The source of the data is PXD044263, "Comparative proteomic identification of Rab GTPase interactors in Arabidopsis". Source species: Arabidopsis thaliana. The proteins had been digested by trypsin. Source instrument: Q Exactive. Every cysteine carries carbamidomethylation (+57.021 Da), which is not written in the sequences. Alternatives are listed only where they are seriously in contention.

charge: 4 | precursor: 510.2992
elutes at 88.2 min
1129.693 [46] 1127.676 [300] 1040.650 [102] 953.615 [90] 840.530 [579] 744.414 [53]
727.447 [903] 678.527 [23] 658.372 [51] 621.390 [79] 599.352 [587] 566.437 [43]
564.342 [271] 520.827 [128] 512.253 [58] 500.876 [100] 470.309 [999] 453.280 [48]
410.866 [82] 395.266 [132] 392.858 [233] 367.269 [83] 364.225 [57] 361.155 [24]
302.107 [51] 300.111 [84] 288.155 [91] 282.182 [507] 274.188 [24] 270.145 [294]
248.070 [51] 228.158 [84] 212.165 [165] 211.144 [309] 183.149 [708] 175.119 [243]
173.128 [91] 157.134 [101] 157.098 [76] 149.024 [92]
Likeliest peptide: GVPIAISCLSSLLKEPVVR (confident, 99%)
Backbone bonds with an ion: 11 of 18
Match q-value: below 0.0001
Precursor neutral mass: 2037.168 Da
Stretches of unproven order: G1-V2, P3-I6, S7-L9, P16-V17
Fragment matches: 175.12 [y1]; 274.19 [y2]; 470.31 [y4]; 599.35 [y5]; 727.45 [y6]; 364.23 [y6 2+]; 840.53 [y7]; 953.62 [y8]; 1040.65 [y9]; 520.83 [y9 2+]; 1127.68 [y10]; 564.34 [y10 2+]; 744.41 [y13 2+]; 157.10 [b2]; 453.28 [y4-NH3]; 183.15 [internal PI-CO]; 211.14 [internal PI]; 248.07 [internal SC]; 270.15 [internal LSS-H2O]; 282.18 [internal PIA]; 288.16 [internal LSS]; 361.16 [internal ISC]; 395.27 [internal PIAI]